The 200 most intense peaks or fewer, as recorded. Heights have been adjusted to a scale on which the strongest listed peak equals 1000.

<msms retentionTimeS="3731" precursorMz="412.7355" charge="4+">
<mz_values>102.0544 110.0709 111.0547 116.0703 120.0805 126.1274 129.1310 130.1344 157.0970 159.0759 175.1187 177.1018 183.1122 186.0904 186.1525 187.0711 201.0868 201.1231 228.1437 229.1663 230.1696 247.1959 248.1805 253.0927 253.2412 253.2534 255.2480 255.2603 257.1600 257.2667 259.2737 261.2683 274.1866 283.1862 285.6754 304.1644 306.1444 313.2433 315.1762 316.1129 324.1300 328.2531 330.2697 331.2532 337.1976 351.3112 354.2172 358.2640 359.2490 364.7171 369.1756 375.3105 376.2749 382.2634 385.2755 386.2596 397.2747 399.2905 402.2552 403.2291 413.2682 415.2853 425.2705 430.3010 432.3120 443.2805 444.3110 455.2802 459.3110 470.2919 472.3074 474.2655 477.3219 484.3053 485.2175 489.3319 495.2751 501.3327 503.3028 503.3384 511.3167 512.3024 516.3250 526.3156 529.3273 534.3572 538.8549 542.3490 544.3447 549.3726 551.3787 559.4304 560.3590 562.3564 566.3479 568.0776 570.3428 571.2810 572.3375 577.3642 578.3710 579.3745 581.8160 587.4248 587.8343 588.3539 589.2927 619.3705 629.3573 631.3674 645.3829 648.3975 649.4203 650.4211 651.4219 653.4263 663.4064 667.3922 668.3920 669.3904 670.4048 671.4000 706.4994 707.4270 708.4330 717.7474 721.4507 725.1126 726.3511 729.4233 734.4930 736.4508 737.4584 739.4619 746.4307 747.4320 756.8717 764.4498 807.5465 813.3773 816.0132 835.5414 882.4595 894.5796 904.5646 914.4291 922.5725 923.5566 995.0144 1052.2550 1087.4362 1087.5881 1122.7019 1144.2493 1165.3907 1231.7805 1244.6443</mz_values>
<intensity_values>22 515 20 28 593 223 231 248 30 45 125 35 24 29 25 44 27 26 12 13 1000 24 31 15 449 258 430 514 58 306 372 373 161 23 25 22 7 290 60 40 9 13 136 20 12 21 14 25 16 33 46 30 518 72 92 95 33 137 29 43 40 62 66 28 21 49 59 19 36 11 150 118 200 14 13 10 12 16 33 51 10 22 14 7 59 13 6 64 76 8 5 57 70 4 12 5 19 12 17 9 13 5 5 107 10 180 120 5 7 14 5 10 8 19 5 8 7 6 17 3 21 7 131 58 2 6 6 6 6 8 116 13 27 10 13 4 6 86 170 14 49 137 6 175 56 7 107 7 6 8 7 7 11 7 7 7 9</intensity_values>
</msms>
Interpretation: [TMT6plex]-K[TMT6plex]FTSHDAEVR
Match probability: 99%
Formula: C67[13C]8H120N18[15N]2O21
Calculated monoisotopic mass: 1646.9146 Da
Precursor error: -1.0 ppm
Backbone bonds with an ion: 9 of 9
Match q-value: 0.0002
Peaks accounted for:
175.1187 y1
274.1866 y2
403.2291 y3
474.2655 y4
589.2927 y5
726.3511 y6
813.3773 y7
914.4291 y8
587.4248 b1
734.4930 b2
835.5414 b3
922.5725 b4
587.8343 b6^2
257.1600 y2-17
571.2810 y5-18
904.5646 b4-18
559.4304 a1
706.4994 a2
807.5465 a3
894.5796 a4
316.1129 internal-DAE
324.1300 internal-HDA
102.0544 immonium E
110.0709 immonium H
120.0805 immonium F
230.1696 tag ion
126.1274 reporter ion
129.1310 reporter ion
130.1344 reporter ion

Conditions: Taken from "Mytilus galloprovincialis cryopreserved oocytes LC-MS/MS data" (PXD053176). Species sampled: Mytilus galloprovincialis. Sample conditions: material: oocytes; multiplexed conditions: seawater control, DMSO 1.5 M, ethylene glycol 1.5 M, each cryoprotectant with flash freezing or monitored slow freezing; fraction: 5. The proteins were cleaved with trypsin. Mass spectrometer used: LTQ Orbitrap Elite.